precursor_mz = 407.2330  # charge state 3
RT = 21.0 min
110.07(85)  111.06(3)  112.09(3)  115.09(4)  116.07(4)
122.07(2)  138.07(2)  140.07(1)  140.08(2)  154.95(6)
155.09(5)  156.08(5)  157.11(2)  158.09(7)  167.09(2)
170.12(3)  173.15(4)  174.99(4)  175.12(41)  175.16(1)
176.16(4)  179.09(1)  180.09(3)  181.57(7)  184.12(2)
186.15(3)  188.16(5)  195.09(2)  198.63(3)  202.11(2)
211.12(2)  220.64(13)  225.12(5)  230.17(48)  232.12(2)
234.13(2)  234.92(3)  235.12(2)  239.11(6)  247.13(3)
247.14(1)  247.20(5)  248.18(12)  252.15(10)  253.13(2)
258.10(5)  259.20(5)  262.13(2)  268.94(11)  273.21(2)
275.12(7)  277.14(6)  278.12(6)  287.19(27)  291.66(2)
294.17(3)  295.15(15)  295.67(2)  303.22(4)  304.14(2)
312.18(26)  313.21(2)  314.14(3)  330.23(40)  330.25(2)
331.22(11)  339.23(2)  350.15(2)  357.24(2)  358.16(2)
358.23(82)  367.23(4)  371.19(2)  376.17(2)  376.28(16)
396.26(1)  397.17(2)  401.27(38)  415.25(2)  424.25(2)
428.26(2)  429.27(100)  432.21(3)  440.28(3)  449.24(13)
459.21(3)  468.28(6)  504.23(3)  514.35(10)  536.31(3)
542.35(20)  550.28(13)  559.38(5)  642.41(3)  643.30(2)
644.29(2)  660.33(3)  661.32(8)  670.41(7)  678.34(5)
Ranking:
1) [+229.1629]-GAALQTHHR [almost certain]
Elemental formula: C49[13C]4H87N18[15N]O14 | Precursor mass error: -1.0 ppm | Matched intensity: 72% | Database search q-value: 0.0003 | From protein: Cyclin-dependent kinase-like 5 (Cdkl5, Q3UTQ8) | Species: Mus musculus | Neutral mass: 1218.677 Da | Order not shown by the fragments: none
What each peak is: 429.27: b3 | 110.07: Imm-H | 358.23: b2 | 230.17: cleaved tag | 175.12: y1 | 330.23: a2 | 401.27: a3 | 287.19: b1 | 312.18: y2 | 542.35: b4 | 295.15: y2-NH3 | 550.28: y4 | 449.24: y3 | 514.35: a4 | 661.32: y5-NH3 | 670.41: b5 | 158.09: y1-NH3 | 275.12: int. HH | 239.11: int. TH | 225.12: y3^2+ | 678.34: y5 | 259.20: a1 | 247.13: int. HH-CO | 112.09: Imm-R-NH3 | 432.21: y3-NH3 | 294.17: y2-H2O | 660.33: y5-H2O | 504.23: int. QTHH | 642.41: a5 | 358.16: int. THH-H2O | 157.11: y1-H2O | 211.12: int. TH-CO | 376.17: int. THH

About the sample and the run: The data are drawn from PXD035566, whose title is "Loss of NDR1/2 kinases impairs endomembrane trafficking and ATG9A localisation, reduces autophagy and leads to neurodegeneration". Organism of origin: Mus musculus. Conditions of this sample: strain: C57BL/6J background; material: hippocampus; time: postnatal day 20; extract: total proteome (phospho-enrichment flow-through), high-pH reversed-phase fraction; tmt mix: 5 control and 5 Ndr1/2 double knockout hippocampi; fraction: high-pH fraction 4. Protease: trypsin. Instrument: Orbitrap Eclipse, HCD.